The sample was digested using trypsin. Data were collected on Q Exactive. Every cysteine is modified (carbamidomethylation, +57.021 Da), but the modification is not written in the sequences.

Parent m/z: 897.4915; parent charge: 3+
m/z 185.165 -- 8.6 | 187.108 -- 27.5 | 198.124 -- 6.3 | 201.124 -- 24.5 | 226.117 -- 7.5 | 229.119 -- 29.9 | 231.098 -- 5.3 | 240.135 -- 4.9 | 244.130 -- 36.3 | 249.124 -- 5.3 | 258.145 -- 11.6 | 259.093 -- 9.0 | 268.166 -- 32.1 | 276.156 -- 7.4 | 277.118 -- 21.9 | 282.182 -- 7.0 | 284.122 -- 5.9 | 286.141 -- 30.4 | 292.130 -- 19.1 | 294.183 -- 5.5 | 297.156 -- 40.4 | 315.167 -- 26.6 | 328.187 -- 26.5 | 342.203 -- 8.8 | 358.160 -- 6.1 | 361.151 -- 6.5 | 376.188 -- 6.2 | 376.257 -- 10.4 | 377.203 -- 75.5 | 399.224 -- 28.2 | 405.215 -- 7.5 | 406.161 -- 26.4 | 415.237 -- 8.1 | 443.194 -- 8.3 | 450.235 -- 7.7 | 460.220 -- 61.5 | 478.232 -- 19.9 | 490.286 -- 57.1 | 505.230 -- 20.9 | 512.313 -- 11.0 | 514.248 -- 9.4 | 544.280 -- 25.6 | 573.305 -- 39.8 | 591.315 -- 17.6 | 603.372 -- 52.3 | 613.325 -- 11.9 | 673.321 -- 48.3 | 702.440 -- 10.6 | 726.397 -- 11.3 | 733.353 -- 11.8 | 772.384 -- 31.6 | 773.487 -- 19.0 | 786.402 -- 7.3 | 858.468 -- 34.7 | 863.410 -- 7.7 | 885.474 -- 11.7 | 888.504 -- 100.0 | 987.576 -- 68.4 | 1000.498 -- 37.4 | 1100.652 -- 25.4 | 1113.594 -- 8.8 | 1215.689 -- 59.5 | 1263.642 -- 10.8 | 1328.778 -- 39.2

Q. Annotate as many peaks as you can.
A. {"276.156": "y2 +EK", "377.203": "y3 +T", "490.286": "y4 +L", "603.372": "y5 +I", "702.440": "y6 +V", "773.487": "y7 +A", "888.504": "y8 +D", "987.576": "y9 +V", "1100.652": "y10 +L", "1215.689": "y11 +D", "1328.778": "y12 +L", "187.108": "b2 +SV", "244.130": "b3 +G", "315.167": "b4 +A", "478.232": "b5 +Y", "591.315": "b6 +L", "858.468": "b9 +PAV", "1263.642": "b12 +FEE", "258.145": "y2-H2O", "226.117": "b3-H2O", "297.156": "b4-H2O", "460.220": "b5-H2O", "573.305": "b6-H2O", "450.235": "a5", "201.124": "internal-EV-CO", "229.119": "internal-EV", "231.098": "internal-TE", "249.124": "internal-FE-CO", "259.093": "internal-EE", "268.166": "internal-PAV", "277.118": "internal-FE", "282.182": "internal-LPA", "286.141": "internal-VDA", "292.130": "internal-GAY", "328.187": "internal-VLD", "342.203": "internal-EVL", "358.160": "internal-EEV", "376.188": "internal-VFE", "399.224": "internal-LVDA", "405.215": "internal-GAYL", "406.161": "internal-FEE", "415.237": "internal-PAVF", "505.230": "internal-VFEE", "544.280": "internal-PAVFE", "673.321": "internal-PAVFEE"}

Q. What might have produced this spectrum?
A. SVGAYLPAVFEEVLDLVDAVILTEK (99%)

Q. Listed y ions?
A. y2, y3, y4, y5, y6, y7, y8, y9, y10, y11 and y12.

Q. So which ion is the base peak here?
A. m/z 888.504 = y8; the last 8 residues (DAVILTEK), charge 1+.